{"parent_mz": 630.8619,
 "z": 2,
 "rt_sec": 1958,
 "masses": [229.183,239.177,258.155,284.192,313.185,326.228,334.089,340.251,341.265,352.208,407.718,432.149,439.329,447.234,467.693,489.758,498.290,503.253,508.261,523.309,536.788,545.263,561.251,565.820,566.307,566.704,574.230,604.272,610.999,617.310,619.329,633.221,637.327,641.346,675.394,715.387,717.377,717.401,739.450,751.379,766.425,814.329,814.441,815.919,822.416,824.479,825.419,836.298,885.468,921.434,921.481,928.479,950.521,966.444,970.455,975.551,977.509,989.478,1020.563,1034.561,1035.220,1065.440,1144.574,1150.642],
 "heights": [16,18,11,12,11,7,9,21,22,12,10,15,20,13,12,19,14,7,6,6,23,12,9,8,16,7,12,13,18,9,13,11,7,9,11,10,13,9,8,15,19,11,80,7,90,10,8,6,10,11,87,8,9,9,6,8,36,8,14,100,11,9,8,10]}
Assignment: IIIVANDVTFR - 0.90
PTMs: none | Calculated monoisotopic mass: 1259.7238 Da | Intensity explained: 32% | Cleavages seen: 5 of 10 | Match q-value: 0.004 | Order taken from the database: D7-R11
Fragment ions:
439.329 → b4
565.820 → y10-NH3++
619.329 → y5-H2O
637.327 → y5
751.379 → y6
822.416 → y7
921.481 → y8
1034.561 → y9

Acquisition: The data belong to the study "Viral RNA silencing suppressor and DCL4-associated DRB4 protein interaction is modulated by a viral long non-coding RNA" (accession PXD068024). The specimen is from Nicotiana benthamiana. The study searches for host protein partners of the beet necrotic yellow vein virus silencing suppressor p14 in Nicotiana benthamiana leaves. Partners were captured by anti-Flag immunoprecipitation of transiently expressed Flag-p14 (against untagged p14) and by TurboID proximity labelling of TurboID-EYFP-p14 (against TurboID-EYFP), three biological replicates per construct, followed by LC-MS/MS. The sample: material: leaf; treatment: TurboID-EYFP-p14 (bait); extract: streptavidin enrichment of biotinylated proteins; dose: 200 µM biotin; time: 40 h post-infiltration plus 6 h biotin; method: timsTOF Pro 2, DDA. Digest: trypsin.